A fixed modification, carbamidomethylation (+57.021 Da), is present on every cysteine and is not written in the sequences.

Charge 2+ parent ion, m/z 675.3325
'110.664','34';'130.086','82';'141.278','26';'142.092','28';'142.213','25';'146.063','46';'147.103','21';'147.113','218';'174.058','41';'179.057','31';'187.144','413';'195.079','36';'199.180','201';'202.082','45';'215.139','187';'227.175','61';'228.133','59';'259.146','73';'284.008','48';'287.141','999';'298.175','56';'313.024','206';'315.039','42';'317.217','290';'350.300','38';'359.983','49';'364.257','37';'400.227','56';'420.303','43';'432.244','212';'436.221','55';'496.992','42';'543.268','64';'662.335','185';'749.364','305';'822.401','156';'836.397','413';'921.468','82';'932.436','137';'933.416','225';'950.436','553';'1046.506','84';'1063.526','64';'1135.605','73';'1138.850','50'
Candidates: {"[+42.0106]-MILNSSTEDGIK": 0.99}
Molecular formula: C56H96N14O22S; Calculated monoisotopic mass: 1348.6544 Da; Backbone bonds with an ion: 9 of 11; Source protein: Type-1 angiotensin II receptor (AGTR1, P30556); Protein's organism: Homo sapiens; Precursor neutral mass: 1348.650 Da; Residues the ladder does not order: T7-E8, G10-I11
Labelled peaks: {"130.086": "y1-NH3", "146.063": "a1", "147.113": "y1", "174.058": "b1", "199.180": "int(IL-CO)", "202.082": "int(NS)", "227.175": "int(IL)", "228.133": "int(LN)", "259.146": "a2", "287.141": "b2", "317.217": "y3", "400.227": "b3", "432.244": "y4", "662.335": "y6", "749.364": "y7", "836.397": "y8", "932.436": "y9-H2O", "933.416": "y9-NH3", "950.436": "y9", "1046.506": "y10-NH3", "1063.526": "y10"}

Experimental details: Species sampled: Homo sapiens. The proteins were cleaved with trypsin. The method of fragmentation was HCD.